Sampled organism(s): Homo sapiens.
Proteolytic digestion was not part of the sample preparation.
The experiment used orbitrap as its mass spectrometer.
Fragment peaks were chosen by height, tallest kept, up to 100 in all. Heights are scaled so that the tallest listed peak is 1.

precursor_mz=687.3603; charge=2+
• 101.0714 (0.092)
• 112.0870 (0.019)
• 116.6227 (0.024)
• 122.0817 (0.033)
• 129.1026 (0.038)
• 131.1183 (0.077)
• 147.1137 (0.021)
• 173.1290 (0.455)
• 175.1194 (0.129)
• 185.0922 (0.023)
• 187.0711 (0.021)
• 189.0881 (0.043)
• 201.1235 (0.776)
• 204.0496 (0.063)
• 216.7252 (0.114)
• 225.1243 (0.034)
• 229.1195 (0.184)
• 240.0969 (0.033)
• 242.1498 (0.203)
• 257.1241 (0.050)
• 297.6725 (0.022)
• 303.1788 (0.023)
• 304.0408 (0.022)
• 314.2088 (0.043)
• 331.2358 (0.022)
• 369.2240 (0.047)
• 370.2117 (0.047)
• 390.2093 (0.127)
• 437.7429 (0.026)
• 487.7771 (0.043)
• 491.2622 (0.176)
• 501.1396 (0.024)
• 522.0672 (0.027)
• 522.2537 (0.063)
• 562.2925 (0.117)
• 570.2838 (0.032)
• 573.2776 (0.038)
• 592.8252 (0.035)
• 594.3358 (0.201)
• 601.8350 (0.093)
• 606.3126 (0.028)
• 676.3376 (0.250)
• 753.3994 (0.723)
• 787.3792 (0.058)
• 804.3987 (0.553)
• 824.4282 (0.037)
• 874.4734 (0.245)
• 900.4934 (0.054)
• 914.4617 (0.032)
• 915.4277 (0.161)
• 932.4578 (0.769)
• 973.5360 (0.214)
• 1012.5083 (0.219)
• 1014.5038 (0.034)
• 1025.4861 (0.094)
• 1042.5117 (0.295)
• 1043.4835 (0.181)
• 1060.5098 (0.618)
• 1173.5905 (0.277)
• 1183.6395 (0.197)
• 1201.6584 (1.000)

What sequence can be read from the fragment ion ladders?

Charge 2+ and m/z 687.3603 put the neutral mass of the precursor at 1372.706 Da.

We read the y series from the C-terminus, starting from water plus a proton (19.018):
y1 175.1194: +156.1016 = R
y2 303.1788: +128.0594 = Q
y3 390.2093: +87.0305 = S
y4 491.2622: +101.0529 = T
y5 562.2925: +71.0303 = A
y6 676.3376: +114.0451 = N
y7 804.3987: +128.0611 = Q
y8 932.4578: +128.0591 = Q
y9 1060.5098: +128.0520 = Q
y10 1173.5905: +113.0807 = L/I
Mass difference, last y ion to MH+: 200.12 = perhaps L/I + S, or T + V (order unknown)

b series, read from the N-terminus, starting from a proton (1.007):
b2 201.1235: +200.1162 = perhaps L/I + S, or T + V (order unknown)
b3 314.2088: +113.0853 = L/I

Partial sequence: <200.1162>LQQQNATSQR. I and L are not distinguished.

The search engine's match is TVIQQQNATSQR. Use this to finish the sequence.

TV weighs 200.116, for the gap of 200.1162.
Calculated mass 1372.706 Da; observed 1372.706 Da.

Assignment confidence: confident
What each peak is:
| m/z | ion |
|---|---|
| 201.1235 | b2 |
| 932.4578 | y8 |
| 1060.5098 | y9 |
| 804.3987 | y7 |
| 173.1290 | a2 |
| 1042.5117 | y9-H2O |
| 1173.5905 | y10 |
| 676.3376 | y6 |
| 242.1498 | IQ internal |
| 1043.4835 | y9-NH3 |
| 491.2622 | y4 |
| 915.4277 | y8-NH3 |
| 175.1194 | y1 |
| 390.2093 | y3 |
| 562.2925 | y5 |
| 101.0714 | immonium Q |
| 522.2537 | y9-NH3²⁺ |
| 787.3792 | y7-NH3 |
| 257.1241 | QQ internal |
| 370.2117 | IQQ internal |
| 314.2088 | b3 |
| 189.0881 | TS internal |
| 303.1788 | y2 |
| 112.0870 | immonium R-NH3 |